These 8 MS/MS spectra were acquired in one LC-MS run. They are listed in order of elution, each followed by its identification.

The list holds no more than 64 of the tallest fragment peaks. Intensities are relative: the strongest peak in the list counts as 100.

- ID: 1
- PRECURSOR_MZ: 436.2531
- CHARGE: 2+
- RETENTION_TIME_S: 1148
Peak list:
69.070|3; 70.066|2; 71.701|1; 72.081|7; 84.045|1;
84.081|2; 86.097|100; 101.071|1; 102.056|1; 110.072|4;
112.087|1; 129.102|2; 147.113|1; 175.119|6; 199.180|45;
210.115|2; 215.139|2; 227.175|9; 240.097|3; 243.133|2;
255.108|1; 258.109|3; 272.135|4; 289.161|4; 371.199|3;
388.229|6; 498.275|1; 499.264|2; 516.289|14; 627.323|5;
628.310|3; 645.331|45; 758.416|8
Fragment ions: y(1) +R (175.119), y(2) +N (289.161), y(3) +V (388.229), y(4) +Q (516.289), y(5) +E (645.331), y(6) +I (758.416), b(2) +II (227.175), y(2)-NH3 (272.135), y(3)-NH3 (371.199), y(4)-H2O (498.275), y(4)-NH3 (499.264), y(5)-H2O (627.323), y(5)-NH3 (628.310), a(2) (199.180), IE-CO internal (215.139), EQ-H2O internal (240.097), IE internal (243.133), EQ internal (258.109), immonium V (72.081), immonium E-H2O (84.045), immonium L/I (86.097), immonium Q (101.071), immonium E (102.056), immonium R-NH3 (112.087)
Call: IIEQVNR
Match probability: 0.99
Other candidates: none close
Chemical formula: C37H66N12O12

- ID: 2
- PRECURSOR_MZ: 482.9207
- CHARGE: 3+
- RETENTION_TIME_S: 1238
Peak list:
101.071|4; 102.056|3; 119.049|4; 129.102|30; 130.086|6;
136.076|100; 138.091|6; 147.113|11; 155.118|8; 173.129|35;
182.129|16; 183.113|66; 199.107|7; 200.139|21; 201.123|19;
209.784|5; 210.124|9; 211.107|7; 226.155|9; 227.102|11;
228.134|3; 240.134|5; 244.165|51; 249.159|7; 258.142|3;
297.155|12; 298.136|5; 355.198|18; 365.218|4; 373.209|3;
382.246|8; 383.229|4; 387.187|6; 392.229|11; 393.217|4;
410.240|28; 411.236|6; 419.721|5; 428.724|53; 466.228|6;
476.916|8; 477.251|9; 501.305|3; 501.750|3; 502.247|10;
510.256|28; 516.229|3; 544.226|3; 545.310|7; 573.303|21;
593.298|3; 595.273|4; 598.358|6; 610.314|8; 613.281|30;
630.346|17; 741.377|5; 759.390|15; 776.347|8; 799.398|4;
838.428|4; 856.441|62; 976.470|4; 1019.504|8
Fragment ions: y(1) +K (147.113), y(2) +P (244.165), y(3) +E (373.209), y(4) +E (502.247), y(5) +K (630.346), y(6) +E (759.390), y(7) +P (856.441), y(7)(2+) (428.724), y(8) +Y (1019.504), y(8)(2+) (510.256), y(10)(2+) +SL (610.314), b(2) +QV (228.134), y(1)-H2O (129.102), y(1)-NH3 (130.086), y(2)-H2O (226.155), y(3)-H2O (355.198), y(6)-H2O (741.377), y(7)-H2O (838.428), y(7)-H2O(2+) (419.721), b(2)-H2O (210.124), b(2)-NH3 (211.107), b(3)-H2O (297.155), b(3)-NH3 (298.136), b(4)-H2O (410.240), b(5)-H2O (573.303), b(7)-H2O (799.398), b(10)-H2O(2+) (593.298), a(1) (101.071), a(2) (200.139), precursor-H2O(3+) (476.916), SL-CO internal (173.129), SL-H2O internal (183.113), PE-CO internal (199.107), SL internal (201.123), PE internal (227.102), EKE internal (387.187), EKEE internal (516.229), PEKEE internal (613.281), immonium E (102.056), immonium Y (136.076), precursor-H2O(3+) M+1 (477.251)
Call: QVSLYPEKEEPK
Match probability: 0.99
Other candidates: none close
Chemical formula: C65H103N15O22

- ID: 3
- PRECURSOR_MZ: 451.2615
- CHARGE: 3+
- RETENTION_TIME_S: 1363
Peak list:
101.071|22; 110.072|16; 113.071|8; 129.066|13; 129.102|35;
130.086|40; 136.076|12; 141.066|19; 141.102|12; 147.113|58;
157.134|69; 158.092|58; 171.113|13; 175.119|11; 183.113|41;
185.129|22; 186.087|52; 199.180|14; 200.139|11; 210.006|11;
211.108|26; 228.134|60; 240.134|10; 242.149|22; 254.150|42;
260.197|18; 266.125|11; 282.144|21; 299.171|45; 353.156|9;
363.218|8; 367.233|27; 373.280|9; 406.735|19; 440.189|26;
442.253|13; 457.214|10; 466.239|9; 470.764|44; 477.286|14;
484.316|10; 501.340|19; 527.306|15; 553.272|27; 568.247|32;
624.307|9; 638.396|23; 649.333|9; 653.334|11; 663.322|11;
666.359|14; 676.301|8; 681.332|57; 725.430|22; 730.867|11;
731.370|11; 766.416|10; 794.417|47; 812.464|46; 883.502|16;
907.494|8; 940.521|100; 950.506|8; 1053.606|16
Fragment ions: y(1) +K (147.113), y(2) +I (260.197), y(3) +L (373.280), y(4) +Q (501.340), y(5) +H (638.396), y(6) +S (725.430), y(6)(2+) (363.218), y(7) +S (812.464), y(7)(2+) (406.735), y(8) +A (883.502), y(8)(2+) (442.253), y(9) +G (940.521), y(9)(2+) (470.764), y(10) +L (1053.606), y(10)(2+) (527.306), b(2) +IN (228.134), b(3) +A (299.171), y(1)-H2O (129.102), y(1)-NH3 (130.086), y(4)-NH3 (484.316), b(2)-NH3 (211.108), b(3)-NH3 (282.144), a(2) (200.139), GA internal (129.066), AL-CO internal (157.134), NA-CO internal (158.092), LG internal (171.113), AL internal (185.129), NA internal (186.087), QL internal (242.149), HQ internal (266.125), SHQ internal (353.156), SSHQ internal (440.189), SHQL internal (466.239), immonium Q (101.071), immonium H (110.072)
Call: INALGASSHQLIK
Match probability: 0.99
Other candidates: none close
Chemical formula: C59H102N18O18

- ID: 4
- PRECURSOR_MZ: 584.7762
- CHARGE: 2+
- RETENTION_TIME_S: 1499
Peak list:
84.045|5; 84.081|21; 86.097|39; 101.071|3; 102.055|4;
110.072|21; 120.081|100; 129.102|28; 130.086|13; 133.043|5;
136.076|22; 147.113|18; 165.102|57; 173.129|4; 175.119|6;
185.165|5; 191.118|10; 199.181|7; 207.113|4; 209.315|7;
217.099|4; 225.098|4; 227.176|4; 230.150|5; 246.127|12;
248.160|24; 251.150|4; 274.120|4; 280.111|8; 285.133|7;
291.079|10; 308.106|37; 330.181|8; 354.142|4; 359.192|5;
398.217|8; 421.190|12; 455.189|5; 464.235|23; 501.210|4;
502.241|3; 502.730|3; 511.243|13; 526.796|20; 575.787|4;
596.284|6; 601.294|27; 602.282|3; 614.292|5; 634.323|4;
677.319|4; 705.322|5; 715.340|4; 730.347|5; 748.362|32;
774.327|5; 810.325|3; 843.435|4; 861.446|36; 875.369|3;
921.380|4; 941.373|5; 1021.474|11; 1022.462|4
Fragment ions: y(1) +K (147.113), y(2) +T (248.160), y(4) +SE (464.235), y(5) +H (601.294), y(6) +F (748.362), y(7) +L (861.446), y(8) +C[Carbamidomethyl] (1021.474), y(8)(2+) (511.243), b(2) +FC[Carbamidomethyl] (308.106), b(3) +L (421.190), b(5) +FH (705.322), y(1)-H2O (129.102), y(1)-NH3 (130.086), y(2)-H2O (230.150), y(3)-H2O (359.192), y(6)-H2O (730.347), y(7)-H2O (843.435), y(8)-H2O(2+) (502.241), y(8)-NH3(2+) (502.730), a(2) (280.111), a(5) (677.319), HS internal (225.098), C[Carbamidomethyl]L-CO internal (246.127), C[Carbamidomethyl]L internal (274.120), FH internal (285.133), HSE internal (354.142), LFH internal (398.217), HSET internal (455.189), FHSE internal (501.210), immonium E-H2O (84.045), immonium K-NH3 (84.081), immonium L/I (86.097), immonium E (102.055), immonium H (110.072), immonium F (120.081), immonium C(cam) (133.043)
Call: FC[Carbamidomethyl]LFHSETK
Match probability: 0.99
Other candidates: none close
Chemical formula: C53H77N13O15S

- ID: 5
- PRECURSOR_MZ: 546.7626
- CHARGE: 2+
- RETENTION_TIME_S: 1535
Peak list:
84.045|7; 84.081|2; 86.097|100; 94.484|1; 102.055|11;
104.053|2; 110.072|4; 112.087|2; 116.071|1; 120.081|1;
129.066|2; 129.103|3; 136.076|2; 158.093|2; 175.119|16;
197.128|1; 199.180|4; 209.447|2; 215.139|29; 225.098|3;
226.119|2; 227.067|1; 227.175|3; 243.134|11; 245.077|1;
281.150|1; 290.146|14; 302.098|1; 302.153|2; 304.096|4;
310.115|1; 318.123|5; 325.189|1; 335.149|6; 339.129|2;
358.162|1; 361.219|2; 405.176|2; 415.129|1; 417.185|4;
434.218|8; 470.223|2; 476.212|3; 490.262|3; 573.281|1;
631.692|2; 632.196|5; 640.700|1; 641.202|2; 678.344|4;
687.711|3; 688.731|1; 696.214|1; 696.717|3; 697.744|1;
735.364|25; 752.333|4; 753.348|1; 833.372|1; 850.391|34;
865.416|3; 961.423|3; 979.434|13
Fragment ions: y(1) +R (175.119), y(2) +C[Carbamidomethyl] (335.149), y(3) +V (434.218), y(5) +ML (678.344), y(6) +G (735.364), y(7) +D (850.391), y(8) +E (979.434), b(2) +IE (243.134), b(3) +D (358.162), y(1)-NH3 (158.093), y(2)-NH3 (318.123), y(7)-NH3 (833.372), y(8)-H2O (961.423), a(2) (215.139), ED-H2O internal (227.067), ED internal (245.077), EDG internal (302.098), GML internal (302.153), DGM internal (304.096), immonium E-H2O (84.045), immonium L/I (86.097), immonium E (102.055), immonium M (104.053), immonium R-NH3 (112.087)
Call: IEDGMLVC[Carbamidomethyl]R
Match probability: 0.99
Other candidates: none close
Chemical formula: C44H77N13O15S2

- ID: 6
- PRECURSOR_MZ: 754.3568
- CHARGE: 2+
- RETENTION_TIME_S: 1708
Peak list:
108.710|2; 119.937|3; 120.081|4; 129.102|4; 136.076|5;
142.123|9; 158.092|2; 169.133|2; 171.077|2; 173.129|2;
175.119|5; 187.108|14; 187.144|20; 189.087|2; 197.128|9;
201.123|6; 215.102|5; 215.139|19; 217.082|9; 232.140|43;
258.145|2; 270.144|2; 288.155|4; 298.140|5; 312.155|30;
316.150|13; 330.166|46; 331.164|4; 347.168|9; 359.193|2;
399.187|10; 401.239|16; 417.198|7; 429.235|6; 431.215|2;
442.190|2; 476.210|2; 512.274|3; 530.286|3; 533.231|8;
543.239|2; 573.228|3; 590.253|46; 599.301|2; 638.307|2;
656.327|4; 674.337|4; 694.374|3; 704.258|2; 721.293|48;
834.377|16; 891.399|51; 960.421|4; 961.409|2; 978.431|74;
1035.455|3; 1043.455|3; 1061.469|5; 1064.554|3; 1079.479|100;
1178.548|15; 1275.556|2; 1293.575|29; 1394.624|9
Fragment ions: y(1) +R (175.119), y(2) +G (232.140), y(3) +D (347.168), y(4) +E (476.210), y(5) +G (533.231), y(6) +G (590.253), y(7) +M (721.293), y(8) +L (834.377), y(9) +G (891.399), y(10) +S (978.431), y(11) +T (1079.479), y(12) +V (1178.548), y(13) +D (1293.575), y(14) +T (1394.624), b(2) +IT (215.139), b(3) +D (330.166), b(4) +V (429.235), b(5) +T (530.286), b(7) +SG (674.337), y(1)-NH3 (158.092), y(6)-NH3 (573.228), y(10)-H2O (960.421), y(10)-NH3 (961.409), y(11)-H2O (1061.469), y(13)-H2O (1275.556), b(2)-H2O (197.128), b(3)-H2O (312.155), b(5)-H2O (512.274), b(6)-H2O (599.301), b(7)-H2O (656.327), a(2) (187.144), a(4) (401.239), TS-H2O internal (171.077), VT-CO internal (173.129), DV-CO internal (187.108), TS internal (189.087), VT internal (201.123), DV internal (215.102), TD internal (217.082), SGL internal (258.145), VTS-H2O internal (270.144), VTS internal (288.155), TDV-H2O internal (298.140), TDV internal (316.150), TSGL internal (359.193), TDVT internal (417.198)
Call: ITDVTSGLMGGEDGR
Match probability: 0.99
Other candidates: none close
Chemical formula: C60H102N18O25S

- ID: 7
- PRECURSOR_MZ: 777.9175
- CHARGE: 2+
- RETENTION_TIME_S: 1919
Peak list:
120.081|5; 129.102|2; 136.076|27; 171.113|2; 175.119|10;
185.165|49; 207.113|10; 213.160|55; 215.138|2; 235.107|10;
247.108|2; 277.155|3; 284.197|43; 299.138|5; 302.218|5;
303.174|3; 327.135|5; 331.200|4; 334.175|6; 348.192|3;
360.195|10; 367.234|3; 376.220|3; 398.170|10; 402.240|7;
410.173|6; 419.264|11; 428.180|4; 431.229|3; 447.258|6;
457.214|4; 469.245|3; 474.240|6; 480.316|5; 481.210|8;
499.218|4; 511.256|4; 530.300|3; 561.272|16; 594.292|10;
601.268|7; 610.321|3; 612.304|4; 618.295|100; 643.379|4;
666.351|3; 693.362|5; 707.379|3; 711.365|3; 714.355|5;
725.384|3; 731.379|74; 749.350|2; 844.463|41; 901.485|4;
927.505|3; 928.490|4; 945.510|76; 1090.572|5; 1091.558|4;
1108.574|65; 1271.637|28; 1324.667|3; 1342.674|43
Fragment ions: y(1) +R (175.119), y(2) +Q (303.174), y(3) +G (360.195), y(4) +N (474.240), y(5) +S (561.272), y(6) +G (618.295), y(7) +I (731.379), y(8) +L (844.463), y(9) +T (945.510), y(10) +Y (1108.574), y(11) +Y (1271.637), y(12) +A (1342.674), b(2) +LV (213.160), b(3) +A (284.197), b(4) +Y (447.258), b(5) +Y (610.321), b(6) +T (711.365), y(4)-NH3 (457.214), y(6)-NH3 (601.268), y(7)-NH3 (714.355), y(9)-H2O (927.505), y(9)-NH3 (928.490), y(10)-H2O (1090.572), y(12)-H2O (1324.667), b(6)-H2O (693.362), a(2) (185.165), a(4) (419.264), VA internal (171.113), AY-CO internal (207.113), TL internal (215.138), AY internal (235.107), YY-CO internal (299.138), YY internal (327.135), VAY internal (334.175), AYY internal (398.170), YYT-H2O internal (410.173), YYT internal (428.180), AYYT internal (499.218), immonium Y (136.076)
Call: LVAYYTLIGSNGQR
Match probability: 0.99
Other candidates: none close
Chemical formula: C70H111N19O21

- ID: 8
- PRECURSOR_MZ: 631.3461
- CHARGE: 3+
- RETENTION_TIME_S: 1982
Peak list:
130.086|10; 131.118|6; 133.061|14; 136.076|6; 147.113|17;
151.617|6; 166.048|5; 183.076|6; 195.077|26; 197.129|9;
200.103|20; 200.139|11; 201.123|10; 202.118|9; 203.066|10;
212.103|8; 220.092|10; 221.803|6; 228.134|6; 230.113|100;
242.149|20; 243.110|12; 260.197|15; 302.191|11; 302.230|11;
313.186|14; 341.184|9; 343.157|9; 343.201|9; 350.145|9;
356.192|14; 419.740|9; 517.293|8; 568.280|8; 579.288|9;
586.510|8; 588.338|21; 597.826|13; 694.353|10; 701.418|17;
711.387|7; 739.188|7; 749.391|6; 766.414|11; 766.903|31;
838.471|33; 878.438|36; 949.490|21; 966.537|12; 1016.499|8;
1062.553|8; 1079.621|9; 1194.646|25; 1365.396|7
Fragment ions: y(1) +K (147.113), y(2) +L (260.197), y(4) +EQ (517.293), y(5) +A (588.338), y(6) +L (701.418), y(7) +H (838.471), y(7)(2+) (419.740), y(8) +Q (966.537), y(9) +I (1079.621), y(10) +D (1194.646), y(10)(2+) (597.826), y(12)(2+) +NI (711.387), b(2) +TQ (230.113), b(3) +I (343.201), y(1)-NH3 (130.086), y(13)-H2O(2+) (766.414), y(13)-NH3(2+) (766.903), b(2)-H2O (212.103), b(5)-NH3 (568.280), a(2) (202.118), NI-CO internal (200.139), NI internal (228.134), QI internal (242.149), QN internal (243.110), IQN internal (356.192)
Call: TQIQNIDIQHLAEQLK
Match probability: 0.99
Other candidates: none close
Chemical formula: C82H138N24O27

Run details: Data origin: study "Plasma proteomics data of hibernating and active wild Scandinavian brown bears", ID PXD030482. Material from Ursus arctos arctos was analysed. EDTA plasma denatured with deoxycholate, reduced, alkylated, 50K MWCO filtration, permeate trypsin digested, StageTip desalted; nanoLC (C18, 60 min gradient) Q Exactive HF, data-dependent top-20 HCD, positive mode. The sample: material: blood plasma (EDTA); extract: 50K MWCO filter permeate. Digested with trypsin. How were the spectra acquired? On Q Exactive HF, using HCD.